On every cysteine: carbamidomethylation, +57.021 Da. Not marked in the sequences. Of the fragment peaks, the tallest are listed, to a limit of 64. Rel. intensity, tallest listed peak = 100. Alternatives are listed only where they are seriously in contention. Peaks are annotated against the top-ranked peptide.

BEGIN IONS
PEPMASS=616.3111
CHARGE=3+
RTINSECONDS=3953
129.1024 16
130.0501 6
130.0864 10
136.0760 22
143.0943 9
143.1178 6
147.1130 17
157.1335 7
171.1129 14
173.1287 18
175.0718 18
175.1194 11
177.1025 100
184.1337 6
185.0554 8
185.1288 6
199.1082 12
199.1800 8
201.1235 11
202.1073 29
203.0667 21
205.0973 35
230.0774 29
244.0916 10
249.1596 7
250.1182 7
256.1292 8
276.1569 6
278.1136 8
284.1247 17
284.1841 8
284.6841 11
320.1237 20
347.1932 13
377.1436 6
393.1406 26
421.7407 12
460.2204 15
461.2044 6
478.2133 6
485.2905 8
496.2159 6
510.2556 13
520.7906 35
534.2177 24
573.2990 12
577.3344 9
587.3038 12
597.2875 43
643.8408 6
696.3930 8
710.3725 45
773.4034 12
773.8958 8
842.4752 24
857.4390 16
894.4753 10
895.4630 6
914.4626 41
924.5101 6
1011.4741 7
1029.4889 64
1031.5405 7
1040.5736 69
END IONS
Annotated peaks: 147.1130 -> y1 +K | 842.4752 -> y7 | 421.7407 -> y7^2+ | 1040.5736 -> y9 +PT | 520.7906 -> y9^2+ | 577.3344 -> y10^2+ +I | 773.4034 -> y13^2+ +DNY | 203.0667 -> b2 +DS | 129.1024 -> y1-H2O | 130.0864 -> y1-NH3 | 857.4390 -> y15-H2O^2+ | 185.0554 -> b2-H2O | 284.1247 -> b3-H2O | 175.0718 -> a2 | 393.1406 -> internal DNY | 136.0760 -> Imm-Y
Leading candidate: DSVDNYIPTPVRDIDK (0.90)
Share of listed intensity explained: 30%; Bonds covered: 6 of 15; Species: Ectocarpus siliculosus; Cleavage: one end was not made by the enzyme; Order not shown by the fragments: D1-S2, D4-Y6, P8-T9, P10-D15

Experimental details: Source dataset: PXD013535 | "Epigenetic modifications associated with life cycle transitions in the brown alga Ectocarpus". The sample was taken from Ectocarpus siliculosus. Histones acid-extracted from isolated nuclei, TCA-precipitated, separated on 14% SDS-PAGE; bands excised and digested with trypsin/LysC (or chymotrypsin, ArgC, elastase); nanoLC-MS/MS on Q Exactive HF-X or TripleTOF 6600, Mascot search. Sample details: strain: Ec32; material: histones from isolated nuclei; extract: acid-extracted histones, SDS-PAGE gel band, protease digest. Enzyme used for proteolysis: trypsin. Note that the data were acquired on Q Exactive HF-X with HCD fragmentation.